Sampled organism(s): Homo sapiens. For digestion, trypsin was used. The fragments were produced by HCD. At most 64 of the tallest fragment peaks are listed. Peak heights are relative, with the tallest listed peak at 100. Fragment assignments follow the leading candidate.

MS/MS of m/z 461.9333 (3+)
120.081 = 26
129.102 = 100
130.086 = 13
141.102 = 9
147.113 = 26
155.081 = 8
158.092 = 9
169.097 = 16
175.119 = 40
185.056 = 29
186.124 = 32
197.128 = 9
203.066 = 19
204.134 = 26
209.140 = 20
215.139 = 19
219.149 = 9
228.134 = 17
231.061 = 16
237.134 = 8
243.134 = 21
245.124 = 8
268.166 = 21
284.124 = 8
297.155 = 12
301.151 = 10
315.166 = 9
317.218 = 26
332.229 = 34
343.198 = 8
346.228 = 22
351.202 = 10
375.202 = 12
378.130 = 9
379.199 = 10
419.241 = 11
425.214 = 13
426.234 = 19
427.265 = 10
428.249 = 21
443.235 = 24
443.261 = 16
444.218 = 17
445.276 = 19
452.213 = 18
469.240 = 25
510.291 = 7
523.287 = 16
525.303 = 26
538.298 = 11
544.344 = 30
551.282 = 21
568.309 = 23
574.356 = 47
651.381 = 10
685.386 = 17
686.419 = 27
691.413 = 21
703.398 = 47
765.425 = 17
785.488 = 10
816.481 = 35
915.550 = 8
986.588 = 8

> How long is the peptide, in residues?
It has 12 residues.

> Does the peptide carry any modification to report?
Yes, record carbamylation on the N-terminus.

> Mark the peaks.
147.113 y1 | 332.229 y3 | 574.356 y5 | 703.398 y6 | 816.481 y7 | 915.550 y8 | 986.588 y9 | 301.151 b2 | 469.240 b4 | 568.309 b5 | 129.102 y1-H2O | 130.086 y1-NH3 | 443.261 y4-H2O | 685.386 y6-H2O | 343.198 y6-H2O^2 | 284.124 b2-NH3 | 452.213 b4-NH3 | 551.282 b5-NH3 | 268.166 internal PAV | 297.155 internal EGK-H2O | 315.166 internal EGK | 428.249 internal LEGK | 510.291 internal PAVLE

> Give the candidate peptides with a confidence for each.
[+43.0058]-KEPAVLELEGKK (prob. 98%)

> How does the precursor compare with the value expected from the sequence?
The error is +0.8 ppm relative to the theoretical m/z of 461.9329.

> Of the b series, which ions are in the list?
b2, b4 and b5.

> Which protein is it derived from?
Adenylyl cyclase-associated protein 1 (CAP1, Q01518), residues 317 to 328.

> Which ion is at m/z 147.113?
The peak at m/z 147.113 is assigned to y1, which represents the last residue (K), charge 1+.